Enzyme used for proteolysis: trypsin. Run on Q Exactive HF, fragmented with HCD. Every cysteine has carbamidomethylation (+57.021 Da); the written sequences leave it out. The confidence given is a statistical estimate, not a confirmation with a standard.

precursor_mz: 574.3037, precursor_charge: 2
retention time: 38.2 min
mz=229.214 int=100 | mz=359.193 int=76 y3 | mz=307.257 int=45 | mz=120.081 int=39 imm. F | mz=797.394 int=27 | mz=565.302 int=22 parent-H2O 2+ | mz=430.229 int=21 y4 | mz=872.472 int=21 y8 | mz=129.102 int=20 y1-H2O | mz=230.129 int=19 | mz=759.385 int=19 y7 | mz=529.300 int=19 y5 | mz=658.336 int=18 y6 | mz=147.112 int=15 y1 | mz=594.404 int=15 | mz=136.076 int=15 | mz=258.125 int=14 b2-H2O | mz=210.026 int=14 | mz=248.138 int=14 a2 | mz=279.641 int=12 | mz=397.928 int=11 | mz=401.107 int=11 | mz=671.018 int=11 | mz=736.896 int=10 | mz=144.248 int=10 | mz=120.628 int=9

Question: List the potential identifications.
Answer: QFLTEVAPDK
How sure: almost certain
Also possible: -

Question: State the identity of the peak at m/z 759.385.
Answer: Peak m/z 759.385 -> y7: the last 7 residues (TEVAPDK), charge 1+.

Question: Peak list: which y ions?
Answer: y1, y3, y4, y5, y6, y7 and y8.